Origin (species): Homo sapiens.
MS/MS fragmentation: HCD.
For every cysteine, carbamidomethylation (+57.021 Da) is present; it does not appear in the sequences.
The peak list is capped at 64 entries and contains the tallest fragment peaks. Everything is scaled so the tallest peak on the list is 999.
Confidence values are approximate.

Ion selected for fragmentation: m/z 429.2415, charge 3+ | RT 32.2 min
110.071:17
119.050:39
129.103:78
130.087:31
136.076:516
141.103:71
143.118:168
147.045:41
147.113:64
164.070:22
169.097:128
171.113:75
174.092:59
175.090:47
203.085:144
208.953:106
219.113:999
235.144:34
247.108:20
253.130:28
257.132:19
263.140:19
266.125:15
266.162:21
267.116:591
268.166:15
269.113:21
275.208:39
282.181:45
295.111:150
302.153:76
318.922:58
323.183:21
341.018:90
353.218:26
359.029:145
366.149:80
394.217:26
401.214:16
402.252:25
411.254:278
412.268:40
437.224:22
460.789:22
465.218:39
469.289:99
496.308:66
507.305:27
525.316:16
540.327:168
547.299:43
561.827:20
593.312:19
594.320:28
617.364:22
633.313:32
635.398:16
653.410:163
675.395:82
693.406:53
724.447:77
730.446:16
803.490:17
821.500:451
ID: YMAVPALAGHKK (almost certain, 99%)
Formula: C59H96N16O14S; Theoretical neutral mass: 1284.7013 Da; Matched intensity: 66%; Protein: Epidermal growth factor-like protein 6 (EGFL6, Q8IUX8); Species: Homo sapiens; Observed mass: 1284.703 Da; Order not fixed by the main ion series: none
Peak assignments:
110.071: imm. H
129.103: y1-18
130.087: y1-17
136.076: imm. Y
141.103: int. PA-28
143.118: int. AV-28
147.113: y1
169.097: int. PA
171.113: int. AV
175.090: int. MA-28
203.085: int. MA
266.125: int. AGH
266.162: int. HK
267.116: a2
268.166: int. AVP
275.208: y2
282.181: int. PAL
295.111: b2
302.153: int. MAV
323.183: int. GHK
353.218: int. PALA
366.149: b3
394.217: int. AGHK
411.254: y8^2
412.268: y3
437.224: a4
460.789: y9^2
465.218: b4
469.289: y4
496.308: y10^2
540.327: y5
547.299: int. PALAGH
561.827: y11^2
633.313: b6
653.410: y6
724.447: y7
821.500: y8